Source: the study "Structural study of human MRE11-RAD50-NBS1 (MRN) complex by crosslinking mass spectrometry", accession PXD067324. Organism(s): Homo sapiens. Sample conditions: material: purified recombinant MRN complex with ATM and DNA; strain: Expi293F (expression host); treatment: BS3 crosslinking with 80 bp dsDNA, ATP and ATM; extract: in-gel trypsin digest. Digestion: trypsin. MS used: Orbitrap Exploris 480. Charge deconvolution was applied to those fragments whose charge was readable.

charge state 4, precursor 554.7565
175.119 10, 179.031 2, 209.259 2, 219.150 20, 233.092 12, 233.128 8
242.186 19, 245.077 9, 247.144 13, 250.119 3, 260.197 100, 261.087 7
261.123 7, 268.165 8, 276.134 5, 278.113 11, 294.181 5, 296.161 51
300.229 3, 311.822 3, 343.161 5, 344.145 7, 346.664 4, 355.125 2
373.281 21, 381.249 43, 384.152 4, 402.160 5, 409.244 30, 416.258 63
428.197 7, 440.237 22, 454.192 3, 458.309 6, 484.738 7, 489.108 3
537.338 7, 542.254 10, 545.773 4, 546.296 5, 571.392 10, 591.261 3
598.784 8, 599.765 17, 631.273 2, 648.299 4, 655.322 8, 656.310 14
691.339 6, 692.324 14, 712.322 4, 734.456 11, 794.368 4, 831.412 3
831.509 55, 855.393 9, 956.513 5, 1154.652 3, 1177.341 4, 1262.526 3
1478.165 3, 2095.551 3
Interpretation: VFQGTDEQLN(+0.98)DLYHN(+0.98)HQR
Conf.: 0.98
Runners-up: n/a
Modifications: deamidation on N10 and deamidation on N15; Calculated monoisotopic mass: 2214.9930 Da; Error: +1.7 ppm; Cleavages seen: 10 of 17; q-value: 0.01; Source protein: DNA repair protein RAD50 (RAD50, Q92878); Position in protein: 296-313; Protein's organism: Homo sapiens
Fragment assignments: 175.119 (y1) | 219.150 (a2) | 247.144 (b2) | 344.145 (internal-LN(+0.98)D) | 346.664 (y5++) | 402.160 (internal-QGTD) | 428.197 (y6++) | 440.237 (y3) | 484.738 (y7++) | 542.254 (y8++) | 599.765 (y9++) | 631.273 (b6-NH3) | 648.299 (b6) | 656.310 (y10++) | 692.324 (y5) | 855.393 (y6)